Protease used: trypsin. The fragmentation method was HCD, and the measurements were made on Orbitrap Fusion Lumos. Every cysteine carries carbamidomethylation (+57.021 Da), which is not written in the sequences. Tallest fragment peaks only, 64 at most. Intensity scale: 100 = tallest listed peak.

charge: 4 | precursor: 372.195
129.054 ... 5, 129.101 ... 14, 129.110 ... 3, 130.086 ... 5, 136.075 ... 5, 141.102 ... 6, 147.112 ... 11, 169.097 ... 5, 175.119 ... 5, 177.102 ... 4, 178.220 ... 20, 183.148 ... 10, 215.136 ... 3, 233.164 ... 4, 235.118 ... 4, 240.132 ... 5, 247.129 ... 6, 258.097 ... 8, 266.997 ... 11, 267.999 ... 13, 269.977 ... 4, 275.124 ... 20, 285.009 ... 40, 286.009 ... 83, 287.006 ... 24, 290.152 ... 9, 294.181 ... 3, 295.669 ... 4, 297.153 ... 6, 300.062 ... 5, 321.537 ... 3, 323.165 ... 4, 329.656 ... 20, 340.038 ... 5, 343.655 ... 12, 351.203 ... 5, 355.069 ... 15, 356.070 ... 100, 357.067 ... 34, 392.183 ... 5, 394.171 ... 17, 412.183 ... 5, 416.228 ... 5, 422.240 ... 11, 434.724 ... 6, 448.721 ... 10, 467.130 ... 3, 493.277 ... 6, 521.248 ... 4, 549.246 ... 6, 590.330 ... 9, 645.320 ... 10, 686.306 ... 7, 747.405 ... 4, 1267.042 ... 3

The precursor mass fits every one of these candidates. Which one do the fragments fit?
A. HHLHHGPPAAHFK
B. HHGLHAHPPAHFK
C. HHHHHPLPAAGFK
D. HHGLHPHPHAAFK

Candidate C. Compare the matched b and y ions: 3 for A, 3 for B, 14 for C and 3 for D.

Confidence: 99%
Fragment matches: [(129.10, "y1-H2O+"), (130.09, "y1-NH3+"), (147.11, "y1+"), (240.13, "int(PAA)"), (247.13, "a2+"), (275.12, "b2+"), (294.18, "y2+"), (295.67, "y6++"), (297.15, "int(PAAG)"), (343.66, "b5++"), (351.20, "y3+"), (392.18, "b6++"), (394.17, "b3-H2O+"), (412.18, "b3+"), (422.24, "y4+"), (448.72, "b7++"), (493.28, "y5+"), (521.25, "a4+"), (549.25, "b4+"), (590.33, "y6+"), (686.31, "b5+")]